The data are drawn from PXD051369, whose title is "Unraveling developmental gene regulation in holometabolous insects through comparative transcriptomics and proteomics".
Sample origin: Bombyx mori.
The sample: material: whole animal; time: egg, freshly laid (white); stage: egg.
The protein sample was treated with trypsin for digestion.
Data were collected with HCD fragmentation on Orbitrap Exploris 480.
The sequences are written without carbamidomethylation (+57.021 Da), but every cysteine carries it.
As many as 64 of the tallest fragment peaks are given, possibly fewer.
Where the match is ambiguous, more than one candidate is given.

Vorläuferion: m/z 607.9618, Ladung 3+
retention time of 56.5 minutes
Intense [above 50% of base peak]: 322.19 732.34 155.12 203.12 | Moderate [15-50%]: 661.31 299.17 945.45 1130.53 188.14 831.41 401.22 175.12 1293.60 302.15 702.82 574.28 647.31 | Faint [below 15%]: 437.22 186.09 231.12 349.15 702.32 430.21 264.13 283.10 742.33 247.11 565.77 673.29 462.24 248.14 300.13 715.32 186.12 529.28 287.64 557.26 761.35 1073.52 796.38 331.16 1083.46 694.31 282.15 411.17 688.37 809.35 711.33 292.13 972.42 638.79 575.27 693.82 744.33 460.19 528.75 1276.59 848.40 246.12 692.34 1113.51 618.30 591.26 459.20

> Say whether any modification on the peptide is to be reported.
Yes. On the peptide: acetylation on K3.

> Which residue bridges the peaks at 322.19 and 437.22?
Observed difference: 115.03. Matching residue: aspartate (D). Residue mass: 115.03.

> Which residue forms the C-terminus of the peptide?
Arginine, i.e. R.

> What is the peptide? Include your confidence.
1. VMK[Acetyl]QYGQNVASHDFR: fairly confident, 85%
2. [Acetyl]-VMKQYGQNVASHDFR: doubtful, 5%

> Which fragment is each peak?
175.12 -> y1 +R, 322.19 -> y2 +F, 437.22 -> y3 +D, 574.28 -> y4 +H, 287.64 -> y4^2, 661.31 -> y5 +S, 331.16 -> y5^2, 732.34 -> y6 +A, 831.41 -> y7 +V, 945.45 -> y8 +N, 1073.52 -> y9 +Q, 1130.53 -> y10 +G, 565.77 -> y10^2, 1293.60 -> y11 +Y, 647.31 -> y11^2, 711.33 -> y12^2 +Q, 796.38 -> y13^2 +K[Acetyl], 231.12 -> b2 +VM, 401.22 -> b3 +K[Acetyl], 529.28 -> b4 +Q, 692.34 -> b5 +Y, 715.32 -> y6-NH3, 528.75 -> y9-NH3^2, 1113.51 -> y10-NH3, 557.26 -> y10-NH3^2, 638.79 -> y11-NH3^2, 702.82 -> y12-NH3^2, 430.21 -> b7-H2O^2, 203.12 -> a2, 186.09 -> internal-GQ, 264.13 -> internal-QY-CO, 292.13 -> internal-QY, 299.17 -> internal-K[Acetyl]Q, 300.13 -> internal-GQN, 302.15 -> internal-MK[Acetyl], 349.15 -> internal-QYG, 462.24 -> internal-K[Acetyl]QY

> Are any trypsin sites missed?
No, none.

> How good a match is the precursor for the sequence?
The calculated m/z comes out at 607.9615, for an error of +0.4 ppm.

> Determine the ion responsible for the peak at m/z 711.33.
The signal at m/z 711.33 corresponds to y12^2, namely the last 12 residues (QYGQNVASHDFR), charge 2+.